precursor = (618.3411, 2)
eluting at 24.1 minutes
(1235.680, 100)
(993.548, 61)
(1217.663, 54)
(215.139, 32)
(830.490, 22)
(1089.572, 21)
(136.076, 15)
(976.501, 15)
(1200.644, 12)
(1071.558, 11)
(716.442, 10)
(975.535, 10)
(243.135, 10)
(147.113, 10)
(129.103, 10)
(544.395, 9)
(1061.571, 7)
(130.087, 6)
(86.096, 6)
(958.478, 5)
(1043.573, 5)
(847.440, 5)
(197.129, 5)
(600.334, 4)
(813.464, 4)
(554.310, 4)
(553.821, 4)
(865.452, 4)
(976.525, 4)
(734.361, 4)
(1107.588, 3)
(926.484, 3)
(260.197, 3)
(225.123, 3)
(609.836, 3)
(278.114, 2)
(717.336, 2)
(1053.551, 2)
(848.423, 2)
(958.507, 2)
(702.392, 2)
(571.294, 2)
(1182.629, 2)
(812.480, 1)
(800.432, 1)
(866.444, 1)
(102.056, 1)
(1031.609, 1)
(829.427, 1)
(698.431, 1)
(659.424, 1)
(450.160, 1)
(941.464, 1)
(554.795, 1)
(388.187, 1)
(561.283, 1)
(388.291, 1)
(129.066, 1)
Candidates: {"EIYNGDRKIK": 0.99}
Monoisotopic mass: 1234.6670 Da | Precursor mass error: +0.5 ppm | Matched intensity: 72% | Bonds covered: 9 of 9 | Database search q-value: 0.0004 | Protein match: V-type proton ATPase subunit E 1 (ATP6V1E1, P36543) | Taxon: Homo sapiens | Precursor neutral mass: 1234.668 Da | Order not fixed by the main ion series: none
Peaks accounted for:
* 147.113 = y1 +K
* 260.197 = y2 +I
* 388.291 = y3 +K
* 544.395 = y4 +R
* 659.424 = y5 +D
* 716.442 = y6 +G
* 830.490 = y7 +N
* 993.548 = y8 +Y
* 553.821 = y9 2+ +I
* 243.135 = b2 +EI
* 1089.572 = b9
* 129.103 = y1-H2O
* 130.087 = y1-NH3
* 698.431 = y6-H2O
* 812.480 = y7-H2O
* 813.464 = y7-NH3
* 975.535 = y8-H2O
* 976.525 = y8-NH3
* 225.123 = b2-H2O
* 388.187 = b3-H2O
* 958.478 = b8-H2O
* 1071.558 = b9-H2O
* 102.056 = a1
* 215.139 = a2
* 1061.571 = a9
* 1235.680 = parent
* 278.114 = int. YN
* 450.160 = int. YNGD
* 86.096 = immonium L/I
* 136.076 = immonium Y

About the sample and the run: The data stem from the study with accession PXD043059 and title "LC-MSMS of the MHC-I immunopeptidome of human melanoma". Organism: Homo sapiens. Experimental condition: extract: MHC class I immunoprecipitated peptides. Undigested sample; no protease applied. Instrument for these spectra: orbitrap.